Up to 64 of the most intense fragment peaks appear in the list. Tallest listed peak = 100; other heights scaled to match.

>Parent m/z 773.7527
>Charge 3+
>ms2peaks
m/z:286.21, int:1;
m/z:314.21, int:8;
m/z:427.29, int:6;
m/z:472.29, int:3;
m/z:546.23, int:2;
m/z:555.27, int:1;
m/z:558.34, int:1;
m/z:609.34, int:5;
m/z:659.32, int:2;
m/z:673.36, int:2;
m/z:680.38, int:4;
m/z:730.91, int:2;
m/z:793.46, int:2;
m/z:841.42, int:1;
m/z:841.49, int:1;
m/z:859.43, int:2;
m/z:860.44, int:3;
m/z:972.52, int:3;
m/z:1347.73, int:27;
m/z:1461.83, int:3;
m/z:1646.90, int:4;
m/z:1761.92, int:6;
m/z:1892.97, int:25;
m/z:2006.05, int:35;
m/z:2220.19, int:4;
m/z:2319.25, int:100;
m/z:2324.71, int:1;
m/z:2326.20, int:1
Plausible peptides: {"VK(hib)IMDWLPQTDLLAHPSIR": "highly likely"}
Molecular formula: C106H171N27O29S
Precursor mass error: -4.1 ppm
Intensity explained: 95%
Cleavages seen: 11 of 18
Protein: UDP-glucuronosyltransferase 3A2 (Ugt3a2, Q8JZZ0)
Position in protein: 346-364
Organism: Mus musculus
Observed mass: 2318.236 Da
Peptide ends: one end was not made by the enzyme
Order taken from the database: P8-L12, P16-R19
Fragment ions:
a2	286.21
b2	314.21
b3	427.29
y4	472.29
internal IMDW	546.23
internal PQTDL	555.27
b4	558.34
y5	609.34
b5	673.36
y6	680.38
y13++	730.91
y7	793.46
b6-H2O	841.42
b6	859.43
b7	972.52
y12	1347.73
y14	1646.90
y15	1761.92
y16	1892.97
y17	2006.05
y18	2220.19
prec	2319.25

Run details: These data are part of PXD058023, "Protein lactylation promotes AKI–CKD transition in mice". The sample originates from Mus musculus. Proteins were subjected to digestion with trypsin. Spectra from timsTOF Pro. Fragments with a clear isotope pattern were recalculated as singly charged ions.